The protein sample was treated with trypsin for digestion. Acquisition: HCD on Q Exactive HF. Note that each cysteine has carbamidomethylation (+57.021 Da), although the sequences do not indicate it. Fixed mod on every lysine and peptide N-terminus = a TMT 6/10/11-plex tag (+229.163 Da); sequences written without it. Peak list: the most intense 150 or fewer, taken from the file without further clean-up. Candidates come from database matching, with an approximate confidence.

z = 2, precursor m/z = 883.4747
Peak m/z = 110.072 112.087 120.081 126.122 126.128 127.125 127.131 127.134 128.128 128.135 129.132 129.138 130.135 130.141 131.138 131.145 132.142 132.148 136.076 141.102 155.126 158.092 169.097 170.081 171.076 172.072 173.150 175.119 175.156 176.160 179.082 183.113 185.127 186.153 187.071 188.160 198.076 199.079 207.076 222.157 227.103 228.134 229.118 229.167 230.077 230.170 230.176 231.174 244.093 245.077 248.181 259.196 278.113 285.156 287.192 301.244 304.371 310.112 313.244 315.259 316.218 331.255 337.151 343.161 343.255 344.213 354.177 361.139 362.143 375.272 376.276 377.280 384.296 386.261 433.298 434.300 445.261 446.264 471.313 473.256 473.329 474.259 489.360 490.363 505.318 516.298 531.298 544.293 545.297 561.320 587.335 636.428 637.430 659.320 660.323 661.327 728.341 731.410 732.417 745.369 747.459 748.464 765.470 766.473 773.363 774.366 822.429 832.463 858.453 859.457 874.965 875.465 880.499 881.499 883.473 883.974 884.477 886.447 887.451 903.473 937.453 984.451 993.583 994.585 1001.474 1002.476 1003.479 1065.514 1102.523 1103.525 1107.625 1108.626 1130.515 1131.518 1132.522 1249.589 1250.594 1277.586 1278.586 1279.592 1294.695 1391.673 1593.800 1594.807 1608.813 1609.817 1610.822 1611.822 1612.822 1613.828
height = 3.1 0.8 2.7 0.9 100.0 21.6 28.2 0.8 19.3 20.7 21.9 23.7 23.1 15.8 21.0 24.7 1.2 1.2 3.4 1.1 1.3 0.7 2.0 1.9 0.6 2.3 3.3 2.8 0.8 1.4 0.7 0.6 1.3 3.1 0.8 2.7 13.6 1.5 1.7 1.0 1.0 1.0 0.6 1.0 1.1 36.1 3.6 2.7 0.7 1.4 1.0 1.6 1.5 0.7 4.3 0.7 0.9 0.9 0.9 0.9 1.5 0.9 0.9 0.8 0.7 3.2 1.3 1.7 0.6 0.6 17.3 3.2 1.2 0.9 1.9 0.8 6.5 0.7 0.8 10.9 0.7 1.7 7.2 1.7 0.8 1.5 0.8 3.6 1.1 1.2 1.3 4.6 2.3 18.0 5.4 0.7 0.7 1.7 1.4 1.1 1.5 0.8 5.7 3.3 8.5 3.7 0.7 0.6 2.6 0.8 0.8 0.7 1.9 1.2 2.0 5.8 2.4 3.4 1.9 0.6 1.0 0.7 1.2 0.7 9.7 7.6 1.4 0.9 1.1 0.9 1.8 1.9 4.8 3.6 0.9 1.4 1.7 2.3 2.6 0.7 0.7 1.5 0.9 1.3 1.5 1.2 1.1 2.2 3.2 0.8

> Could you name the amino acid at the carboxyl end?
Lysine [K].

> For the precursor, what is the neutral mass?
Neutral mass = 2 × (m/z − 1.00728) = 1764.935 Da.

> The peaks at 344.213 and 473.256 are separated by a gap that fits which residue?
The interval measures 129.043 and matches glutamate (E), residue mass 129.043.

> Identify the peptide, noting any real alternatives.
GGEADNLDEFLK
Chance of being right: 99%
Also possible: nothing close

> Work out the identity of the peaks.
F immonium = 120.081 | tag reporter = 126.122 | tag reporter = 126.128 | tag reporter = 127.125 | tag reporter = 127.131 | tag reporter = 127.134 | tag reporter = 128.128 | tag reporter = 128.135 | tag reporter = 129.132 | tag reporter = 129.138 | tag reporter = 130.135 | tag reporter = 130.141 | tag reporter = 131.138 | tag reporter = 131.145 | tag reporter isotope = 132.142 | tag reporter isotope = 132.148 | internal-GE = 187.071 | internal-NL = 228.134 | internal-LD = 229.118 | internal-DN = 230.077 | tag ion = 230.170 | tag ion isotope = 231.174 | internal-DE = 245.077 | a1 = 259.196 | b1 = 287.192 | a2 = 316.218 | internal-DNL = 343.161 | b2 = 344.213 | y1 = 376.276 | y1 isotope = 377.280 | a3 = 445.261 | a3 isotope = 446.264 | b3 = 473.256 | b3 isotope = 474.259 | y2 = 489.360 | y2 isotope = 490.363 | a4 = 516.298 | b4 = 544.293 | b4 isotope = 545.297 | y3 = 636.428 | y3 isotope = 637.430 | b5 = 659.320 | b5 isotope = 660.323 | b5 2nd isotope = 661.327 | a6 = 745.369 | y4-H2O = 747.459 | y4-H2O isotope = 748.464 | y4 = 765.470 | y4 isotope = 766.473 | b6 = 773.363 | b6 isotope = 774.366 | a7 = 858.453 | a7 isotope = 859.457 | prec-NH3(2+) = 874.965 | prec-NH3(2+) isotope = 875.465 | y5 = 880.499 | y5 isotope = 881.499 | prec(2+) = 883.473 | b7 = 886.447 | b7 isotope = 887.451 | b8-NH3 = 984.451 | y6 = 993.583 | y6 isotope = 994.585 | b8 = 1001.474 | b8 isotope = 1002.476 | b8 2nd isotope = 1003.479 | a9 = 1102.523 | a9 isotope = 1103.525 | y7 = 1107.625 | y7 isotope = 1108.626 | b9 = 1130.515 | b9 isotope = 1131.518 | b9 2nd isotope = 1132.522 | a10 = 1249.589 | a10 isotope = 1250.594 | b10 = 1277.586 | b10 isotope = 1278.586 | b10 2nd isotope = 1279.592